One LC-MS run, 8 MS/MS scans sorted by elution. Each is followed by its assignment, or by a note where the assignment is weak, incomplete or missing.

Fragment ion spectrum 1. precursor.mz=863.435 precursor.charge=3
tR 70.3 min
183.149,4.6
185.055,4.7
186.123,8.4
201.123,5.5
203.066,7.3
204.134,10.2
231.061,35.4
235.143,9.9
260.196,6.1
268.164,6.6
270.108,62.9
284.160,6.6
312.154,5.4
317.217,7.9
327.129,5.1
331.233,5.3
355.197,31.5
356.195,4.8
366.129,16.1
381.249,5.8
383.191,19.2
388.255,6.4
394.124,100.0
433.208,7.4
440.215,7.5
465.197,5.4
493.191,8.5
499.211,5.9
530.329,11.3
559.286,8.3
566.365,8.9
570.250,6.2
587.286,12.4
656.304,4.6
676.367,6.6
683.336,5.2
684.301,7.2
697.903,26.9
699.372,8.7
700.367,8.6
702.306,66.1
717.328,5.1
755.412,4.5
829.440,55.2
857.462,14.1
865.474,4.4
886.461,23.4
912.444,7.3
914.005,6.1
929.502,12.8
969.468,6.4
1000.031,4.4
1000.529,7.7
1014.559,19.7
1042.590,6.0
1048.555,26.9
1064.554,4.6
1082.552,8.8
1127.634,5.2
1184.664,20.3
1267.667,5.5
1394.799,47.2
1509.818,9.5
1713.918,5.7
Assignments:
| m/z | ion |
|---|---|
| 394.124 | b3 |
| 270.108 | int. PGD |
| 1394.799 | y13 |
| 231.061 | b2 |
| 697.903 | y13²⁺ |
| 1048.555 | y20²⁺ |
| 886.461 | y8 |
| 1184.664 | y11 |
| 1014.559 | y9 |
| 383.191 | int. PGDI |
| 366.129 | a3 |
| 857.462 | y16²⁺ |
| 587.286 | int. PGDIGF |
| 530.329 | y5 |
| 1509.818 | y14 |
| 493.191 | b4 |
| 1000.529 | y19²⁺ M+1 |
| 440.215 | int. PGDIG |
| 433.208 | int. DIGF |
| 203.066 | a2 |
| 268.164 | int. PLG |
| 260.196 | y2 |
| 914.005 | y17²⁺ |
| 381.249 | int. PLGL |
| 1713.918 | y16 |
| 465.197 | a4 |
| 331.233 | y3 |
| 1127.634 | y10 |
| 755.412 | y14²⁺ |
| 1000.031 | y19²⁺ |
Proposed peptide: DDYVPGDIGFDPLGLKPSD(cam)AQALK
P(correct): 45%
Not ruled out: DDYVPGDIGFDPLGLK(cam)PSDAQALK, 30%; something else, 25%
Same sequence; the site is what is uncertain.
Neutral mass: 2587.283 Da

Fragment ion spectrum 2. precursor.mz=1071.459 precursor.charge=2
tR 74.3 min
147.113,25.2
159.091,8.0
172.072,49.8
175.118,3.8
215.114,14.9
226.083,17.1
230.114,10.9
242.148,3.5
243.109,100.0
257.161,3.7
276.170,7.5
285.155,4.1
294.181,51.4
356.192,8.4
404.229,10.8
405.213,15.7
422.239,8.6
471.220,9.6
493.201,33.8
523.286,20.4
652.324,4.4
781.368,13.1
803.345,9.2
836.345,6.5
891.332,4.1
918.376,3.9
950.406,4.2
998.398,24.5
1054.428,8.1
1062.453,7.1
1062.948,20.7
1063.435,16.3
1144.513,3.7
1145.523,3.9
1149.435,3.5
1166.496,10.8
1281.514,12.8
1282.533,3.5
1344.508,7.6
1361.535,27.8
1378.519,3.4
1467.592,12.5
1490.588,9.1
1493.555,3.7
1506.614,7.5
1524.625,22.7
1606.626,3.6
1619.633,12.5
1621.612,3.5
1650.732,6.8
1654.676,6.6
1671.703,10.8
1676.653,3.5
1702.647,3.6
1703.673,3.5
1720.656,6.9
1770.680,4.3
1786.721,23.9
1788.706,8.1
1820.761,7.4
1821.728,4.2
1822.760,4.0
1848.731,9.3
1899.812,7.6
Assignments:
| m/z | ion |
|---|---|
| 243.109 | b3 |
| 294.181 | y2 |
| 172.072 | b2 |
| 1361.535 | b12 |
| 147.113 | y1 |
| 1786.721 | y14 |
| 1524.625 | y12 |
| 1062.948 | prec-NH3²⁺ |
| 523.286 | y4 |
| 226.083 | b3-NH3 |
| 405.213 | y3-NH3 |
| 215.114 | a3 |
| 781.368 | y6 |
| 1281.514 | y10 |
| 1619.633 | b14 |
| 1467.592 | y11 |
| 230.114 | int. TQ |
| 404.229 | y3-H2O |
| 1166.496 | y9 |
| 1671.703 | y13 |
| 471.220 | b5 |
| 1848.731 | b16 |
| 1490.588 | b13 |
| 422.239 | y3 |
| 356.192 | b4 |
| 159.091 | imm. W |
| 1344.508 | b12-NH3 |
| 1899.812 | y15 |
| 1506.614 | y12-H2O |
| 276.170 | y2-H2O |
| 1062.453 | prec-H2O²⁺ |
| 1720.656 | b15 |
| 1654.676 | y13-NH3 |
| 836.345 | y13²⁺ |
| 652.324 | y5 |
| 950.406 | y15²⁺ |
| 918.376 | y7 |
| 1702.647 | b15-H2O |
| 242.148 | int. GAI |
Proposed peptide: NGAIDFGWDTFDEETQFK, carrying a sodium ion in place of a proton (+21.982 Da) at an undetermined site
P(correct): 90%
Neutral mass: 2140.903 Da

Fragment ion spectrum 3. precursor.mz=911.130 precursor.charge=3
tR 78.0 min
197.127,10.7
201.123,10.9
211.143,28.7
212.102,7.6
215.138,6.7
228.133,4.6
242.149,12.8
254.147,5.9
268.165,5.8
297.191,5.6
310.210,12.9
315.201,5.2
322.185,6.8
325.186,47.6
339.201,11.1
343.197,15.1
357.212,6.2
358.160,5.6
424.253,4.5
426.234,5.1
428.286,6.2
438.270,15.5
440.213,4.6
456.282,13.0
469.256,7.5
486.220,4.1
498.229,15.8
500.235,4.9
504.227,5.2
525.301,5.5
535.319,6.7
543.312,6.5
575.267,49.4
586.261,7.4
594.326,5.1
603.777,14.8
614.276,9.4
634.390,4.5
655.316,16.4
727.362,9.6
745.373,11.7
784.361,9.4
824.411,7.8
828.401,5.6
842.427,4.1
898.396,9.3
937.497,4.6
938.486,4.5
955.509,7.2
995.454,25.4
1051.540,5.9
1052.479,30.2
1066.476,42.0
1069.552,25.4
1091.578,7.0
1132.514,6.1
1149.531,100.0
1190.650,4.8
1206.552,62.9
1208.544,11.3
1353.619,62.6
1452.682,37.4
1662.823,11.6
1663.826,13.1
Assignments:
| m/z | ion |
|---|---|
| 1149.531 | y9 |
| 1206.552 | y10 |
| 1353.619 | y11 |
| 575.267 | y9²⁺ |
| 325.186 | b4-H2O |
| 1452.682 | y12 |
| 1052.479 | y8 |
| 211.143 | int. PI |
| 1069.552 | b11 |
| 995.454 | y7 |
| 655.316 | y4 |
| 498.229 | y7²⁺ |
| 438.270 | b5-H2O |
| 343.197 | b4 |
| 603.777 | y10²⁺ |
| 1663.826 | y14 M+1 |
| 456.282 | b5 |
| 310.210 | int. PIV |
| 242.149 | b3 |
| 745.373 | b8 |
| 1662.823 | y14 |
| 201.123 | int. VT |
| 197.127 | int. TL-H2O |
| 727.362 | b8-H2O |
| 784.361 | y5 |
| 898.396 | y6 |
| 824.411 | b9-H2O |
| 212.102 | int. NP |
| 469.256 | y3 |
| 955.509 | b10 |
| 322.185 | y2 |
| 215.138 | int. TL |
| 535.319 | int. PINPI |
| 543.312 | b6 |
| 428.286 | a5 |
| 1132.514 | y9-NH3 |
| 525.301 | b6-H2O |
| 315.201 | a4 |
| 937.497 | b10-H2O |
| 228.133 | int. IN |
| 440.213 | int. DPIN |
| 634.390 | int. PINPIV |
| 424.253 | int. NPIV |
| 842.427 | b9 |
Proposed peptide: AAVTLSSDPINPIVFGPGPNEE(cam)FFR
P(correct): 90%
Calculated mass: 2730.3653 Da
Protein: Uncharacterized protein (PHATRDRAFT_44488, B7FUA4)
Species: Phaeodactylum tricornutum
Neutral mass: 2730.368 Da

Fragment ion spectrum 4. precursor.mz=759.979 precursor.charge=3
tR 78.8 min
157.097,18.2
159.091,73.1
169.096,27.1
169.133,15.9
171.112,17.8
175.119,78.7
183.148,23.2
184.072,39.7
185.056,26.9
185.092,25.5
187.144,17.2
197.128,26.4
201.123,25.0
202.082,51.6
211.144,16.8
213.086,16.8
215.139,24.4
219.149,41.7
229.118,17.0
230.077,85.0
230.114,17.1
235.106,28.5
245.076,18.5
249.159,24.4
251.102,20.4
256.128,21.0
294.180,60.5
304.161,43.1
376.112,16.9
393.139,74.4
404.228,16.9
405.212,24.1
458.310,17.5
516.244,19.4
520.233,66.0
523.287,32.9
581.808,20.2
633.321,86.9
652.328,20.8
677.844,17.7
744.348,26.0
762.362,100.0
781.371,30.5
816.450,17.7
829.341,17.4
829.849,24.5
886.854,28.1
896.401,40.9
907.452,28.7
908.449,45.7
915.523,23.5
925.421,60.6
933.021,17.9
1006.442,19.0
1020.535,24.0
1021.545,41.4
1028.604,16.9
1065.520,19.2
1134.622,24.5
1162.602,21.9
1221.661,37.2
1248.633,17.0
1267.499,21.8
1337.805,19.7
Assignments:
| m/z | ion |
|---|---|
| 230.077 | b2 |
| 393.139 | b3 |
| 159.091 | imm. W |
| 294.180 | y2 |
| 202.082 | a2 |
| 896.401 | y7 |
| 523.287 | y4 |
| 781.371 | y6 |
| 886.854 | y14²⁺ |
| 829.849 | y13²⁺ M+1 |
| 405.212 | y3-NH3 |
| 1267.499 | y10 |
| 652.328 | y5 |
| 829.341 | y13²⁺ |
| 404.228 | y3-H2O |
| 376.112 | b3-NH3 |
Proposed peptide: NDYIDFGWDSFDEETQFK, carrying a sodium ion in place of a proton (+21.982 Da) at an undetermined site
P(correct): 90%
Neutral mass: 2276.915 Da

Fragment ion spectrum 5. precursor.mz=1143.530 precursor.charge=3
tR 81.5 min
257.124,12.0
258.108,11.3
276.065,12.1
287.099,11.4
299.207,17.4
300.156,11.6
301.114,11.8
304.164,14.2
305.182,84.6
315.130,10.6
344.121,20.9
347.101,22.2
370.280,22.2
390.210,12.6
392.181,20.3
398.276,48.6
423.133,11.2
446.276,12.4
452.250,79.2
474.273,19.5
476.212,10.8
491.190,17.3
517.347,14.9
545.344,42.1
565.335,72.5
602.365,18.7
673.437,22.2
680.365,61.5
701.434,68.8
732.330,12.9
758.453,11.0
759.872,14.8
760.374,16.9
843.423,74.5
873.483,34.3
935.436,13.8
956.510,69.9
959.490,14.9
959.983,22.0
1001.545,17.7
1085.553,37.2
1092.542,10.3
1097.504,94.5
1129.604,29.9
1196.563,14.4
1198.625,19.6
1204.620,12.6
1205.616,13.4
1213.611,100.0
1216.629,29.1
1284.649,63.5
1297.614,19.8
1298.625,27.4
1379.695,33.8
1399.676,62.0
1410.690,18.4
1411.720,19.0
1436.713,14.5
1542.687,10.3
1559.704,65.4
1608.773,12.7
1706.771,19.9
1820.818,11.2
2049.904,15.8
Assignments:
| m/z | ion |
|---|---|
| 1213.611 | y11 |
| 305.182 | y3 |
| 452.250 | y4 |
| 843.423 | y7 |
| 565.335 | y5 |
| 956.510 | y8 |
| 701.434 | b7 |
| 1559.704 | y14 |
| 1284.649 | y12 |
| 1399.676 | y13 |
| 680.365 | y6 |
| 398.276 | b4 |
| 545.344 | b5 |
| 1085.553 | y9 |
| 873.483 | b9 |
| 1379.695 | b13 |
| 1129.604 | b11 |
| 1216.629 | b12 |
| 370.280 | a4 |
| 673.437 | a7 |
| 347.101 | int. C(cam)DA |
| 344.121 | int. GD(cam)N |
| 392.181 | int. LYD |
| 1706.771 | y15 |
| 1198.625 | b12-H2O |
| 602.365 | b6 |
| 1001.545 | b10 |
| 299.207 | b3 |
| 491.190 | int. GD(cam)NF |
| 2049.904 | y18 |
| 517.347 | a5 |
| 1436.713 | b14 |
| 304.164 | int. VFG |
| 935.436 | b17²⁺ |
| 1608.773 | b15 |
| 276.065 | int. C(cam)D |
| 257.124 | int. QQ |
| 301.114 | int. GDQ |
| 300.156 | int. GEL |
| 287.099 | int. D(cam)N |
| 258.108 | int. DAA |
| 423.133 | int. FC(cam)D |
| 1820.818 | y16 |
| 758.453 | b8 |
| 315.130 | int. DAAG |
| 1542.687 | y14-NH3 |
Proposed peptide: KVAVFGVGDQQSYGD(cam)NFC(cam)DAAGELYDLFSAK
P(correct): 90%
Calculated mass: 3427.5667 Da
Protein: Flavodoxin-like domain-containing protein (PTTT1_LOCUS35102, A0A8J9X989)
Species: Phaeodactylum tricornutum
Neutral mass: 3427.568 Da

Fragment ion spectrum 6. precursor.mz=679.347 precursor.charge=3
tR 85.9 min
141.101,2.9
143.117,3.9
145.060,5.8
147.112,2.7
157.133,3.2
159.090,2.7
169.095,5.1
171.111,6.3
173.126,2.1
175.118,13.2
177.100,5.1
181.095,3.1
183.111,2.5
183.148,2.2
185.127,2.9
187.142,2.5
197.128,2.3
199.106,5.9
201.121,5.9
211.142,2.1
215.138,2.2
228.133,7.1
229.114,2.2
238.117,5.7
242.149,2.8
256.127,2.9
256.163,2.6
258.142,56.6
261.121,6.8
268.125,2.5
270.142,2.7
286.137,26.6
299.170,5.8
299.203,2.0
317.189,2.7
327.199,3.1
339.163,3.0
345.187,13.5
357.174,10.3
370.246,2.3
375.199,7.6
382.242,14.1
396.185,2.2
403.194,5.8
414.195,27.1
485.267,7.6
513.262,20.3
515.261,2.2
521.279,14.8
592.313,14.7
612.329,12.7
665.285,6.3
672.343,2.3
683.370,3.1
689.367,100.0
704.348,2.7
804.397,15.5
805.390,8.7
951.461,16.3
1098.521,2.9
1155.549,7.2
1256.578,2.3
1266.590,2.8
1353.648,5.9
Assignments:
| m/z | ion |
|---|---|
| 689.367 | y7 |
| 258.142 | a2 |
| 414.195 | b4 |
| 286.137 | b2 |
| 513.262 | b5 |
| 951.461 | y9 |
| 804.397 | y8 |
| 521.279 | y5 |
| 592.313 | y6 |
| 345.187 | y7²⁺ |
| 175.118 | y1 |
| 612.329 | b6 |
| 357.174 | b3 |
| 485.267 | a5 |
| 1155.549 | y11 |
| 228.133 | int. AGV |
| 171.111 | int. VA |
| 665.285 | int. PTGFFD |
| 1353.648 | y13 |
| 199.106 | int. PT |
| 145.060 | a1 |
| 403.194 | int. PTGF |
| 238.117 | int. PTG-H2O |
| 169.095 | int. AP |
| 143.117 | int. VA-CO |
| 157.133 | int. LA-CO |
| 181.095 | int. PT-H2O |
| 683.370 | b7 |
| 327.199 | int. AGVV |
| 339.163 | b3-H2O |
| 185.127 | int. LA |
| 256.127 | int. PTG |
| 141.101 | int. AP-CO |
| 1098.521 | y10 |
| 242.149 | int. LAG |
| 270.142 | int. APT |
| 317.189 | y3 |
| 256.163 | int. GVV |
| 268.125 | b2-H2O |
| 672.343 | y7-NH3 |
| 396.185 | b4-H2O |
Proposed peptide: (cam)-DLAGVVAPTGFFDPAGFAAR
P(correct): 60%
Not ruled out: D(cam)LAGVVAPTGFFDPAGFAAR, 10%; something else, 30%
Same sequence; the site is what is uncertain.
Neutral mass: 2035.019 Da

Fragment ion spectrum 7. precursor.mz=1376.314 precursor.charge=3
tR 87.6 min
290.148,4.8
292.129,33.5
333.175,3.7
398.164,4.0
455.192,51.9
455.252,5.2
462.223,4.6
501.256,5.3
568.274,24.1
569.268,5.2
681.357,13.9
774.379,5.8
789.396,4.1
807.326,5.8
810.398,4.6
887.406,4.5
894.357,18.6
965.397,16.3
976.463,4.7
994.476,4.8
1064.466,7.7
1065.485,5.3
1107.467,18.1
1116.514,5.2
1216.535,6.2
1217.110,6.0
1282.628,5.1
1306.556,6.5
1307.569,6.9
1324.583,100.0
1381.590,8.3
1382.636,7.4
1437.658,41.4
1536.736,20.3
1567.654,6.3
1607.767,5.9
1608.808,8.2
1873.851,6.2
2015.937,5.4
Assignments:
| m/z | ion |
|---|---|
| 1324.583 | y12 |
| 455.192 | b3 |
| 1437.658 | y13 |
| 292.129 | b2 |
| 568.274 | b4 |
| 1536.736 | y14 |
| 894.357 | y8 |
| 965.397 | y9 |
| 681.357 | b5 |
| 1064.466 | y10 |
| 1307.569 | y12-NH3 |
| 1306.556 | y12-H2O |
| 1216.535 | b22-NH3²⁺ |
| 1607.767 | y15 |
| 807.326 | y7 |
| 1065.485 | b19²⁺ |
| 290.148 | int. FAA |
| 810.398 | b6 |
| 462.223 | y4 |
| 333.175 | y3 |
Proposed peptide: (cam)-YAYIIENDGFTEKAEAEGATFAAAVLPYVASC(cam)NAEDAK
P(correct): 40%
Not ruled out: something else, 60%
Neutral mass: 4125.920 Da

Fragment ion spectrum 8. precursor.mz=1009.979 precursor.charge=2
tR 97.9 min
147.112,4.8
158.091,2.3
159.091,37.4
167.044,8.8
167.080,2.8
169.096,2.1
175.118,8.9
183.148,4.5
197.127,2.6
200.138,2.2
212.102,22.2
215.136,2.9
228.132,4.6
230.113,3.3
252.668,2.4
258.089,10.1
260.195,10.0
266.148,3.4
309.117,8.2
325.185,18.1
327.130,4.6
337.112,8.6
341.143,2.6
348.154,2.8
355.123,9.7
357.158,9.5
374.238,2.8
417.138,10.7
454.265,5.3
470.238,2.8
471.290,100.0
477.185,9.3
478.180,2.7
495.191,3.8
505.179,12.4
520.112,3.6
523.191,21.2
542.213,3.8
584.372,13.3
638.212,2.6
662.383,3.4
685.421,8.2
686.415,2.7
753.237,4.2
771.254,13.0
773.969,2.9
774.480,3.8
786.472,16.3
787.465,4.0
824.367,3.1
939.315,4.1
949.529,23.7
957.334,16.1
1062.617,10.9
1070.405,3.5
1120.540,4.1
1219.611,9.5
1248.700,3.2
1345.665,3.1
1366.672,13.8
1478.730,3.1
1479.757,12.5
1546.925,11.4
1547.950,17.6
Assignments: nothing assigned
Proposed peptide: not identified
Neutral mass: 2017.943 Da

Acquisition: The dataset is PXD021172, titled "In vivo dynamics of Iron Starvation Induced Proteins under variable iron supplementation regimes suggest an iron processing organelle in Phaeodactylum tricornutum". Biological source: Phaeodactylum tricornutum. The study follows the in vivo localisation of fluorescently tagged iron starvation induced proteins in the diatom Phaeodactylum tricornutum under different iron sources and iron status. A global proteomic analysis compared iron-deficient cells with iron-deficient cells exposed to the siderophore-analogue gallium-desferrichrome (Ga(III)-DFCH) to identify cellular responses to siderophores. The sample: material: cells. The digesting enzyme was trypsin. The instrument was Q Exactive Plus.